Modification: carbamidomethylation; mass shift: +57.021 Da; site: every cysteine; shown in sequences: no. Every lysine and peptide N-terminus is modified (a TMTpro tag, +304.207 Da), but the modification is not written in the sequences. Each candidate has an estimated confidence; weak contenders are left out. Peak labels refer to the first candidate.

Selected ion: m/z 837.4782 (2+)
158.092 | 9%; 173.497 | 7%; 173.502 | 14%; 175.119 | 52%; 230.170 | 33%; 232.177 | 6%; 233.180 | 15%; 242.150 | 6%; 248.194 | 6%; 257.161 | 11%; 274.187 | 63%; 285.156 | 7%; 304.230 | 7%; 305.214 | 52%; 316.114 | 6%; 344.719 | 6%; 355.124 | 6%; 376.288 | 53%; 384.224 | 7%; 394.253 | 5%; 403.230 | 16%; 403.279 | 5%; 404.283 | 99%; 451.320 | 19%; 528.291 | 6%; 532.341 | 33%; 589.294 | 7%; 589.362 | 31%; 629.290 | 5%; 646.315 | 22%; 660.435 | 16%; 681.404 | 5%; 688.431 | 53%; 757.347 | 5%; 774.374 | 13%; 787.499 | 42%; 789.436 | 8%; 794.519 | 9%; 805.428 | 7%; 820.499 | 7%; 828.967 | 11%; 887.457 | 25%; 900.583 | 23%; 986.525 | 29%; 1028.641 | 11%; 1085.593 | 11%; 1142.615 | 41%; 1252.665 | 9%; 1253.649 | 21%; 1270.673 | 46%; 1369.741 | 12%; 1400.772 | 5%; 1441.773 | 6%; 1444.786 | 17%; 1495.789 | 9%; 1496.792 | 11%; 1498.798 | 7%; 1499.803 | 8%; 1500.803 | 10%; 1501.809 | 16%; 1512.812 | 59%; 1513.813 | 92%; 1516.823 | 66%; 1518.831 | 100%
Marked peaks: 175.119: y1 | 274.187: y2 | 403.230: y3 | 589.294: y5 | 646.315: y6 | 774.374: y7 | 887.457: y8 | 986.525: y9 | 1085.593: y10 | 1142.615: y11 | 1270.673: y12 | 404.283: b1 | 532.341: b2 | 589.362: b3 | 688.431: b4 | 787.499: b5 | 900.583: b6 | 1028.641: b7 | 1400.772: b11 | 158.092: y1-NH3 | 257.161: y2-NH3 | 629.290: y6-NH3 | 757.347: y7-NH3 | 1252.665: y12-H2O | 1253.649: y12-NH3 | 376.288: a1 | 660.435: a4 | 828.967: precursor-NH3++ | 242.150: int LQ | 285.156: int QGV | 316.114: int GEE | 384.224: int QGVV | 305.214: whole tag
Interpretation: VQGVVLQGGEEVR (confident)
PTMs: only the fixed ones
Monoisotopic mass: 1672.9433 Da
Matched intensity: 59%
Bonds covered: 11 of 12
Protein: Pyridine nucleotide-disulfide oxidoreductase domain-containing protein 2 (Pyroxd2, Q68FT3)
Position in protein: 322-334
Measured neutral mass: 1672.942 Da
Residues the ladder does not order: G9-E10

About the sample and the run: The specimen is from Rattus norvegicus. Proteolysis was carried out with trypsin. Mass spectrometer: Orbitrap Fusion. Fragmentation method: HCD.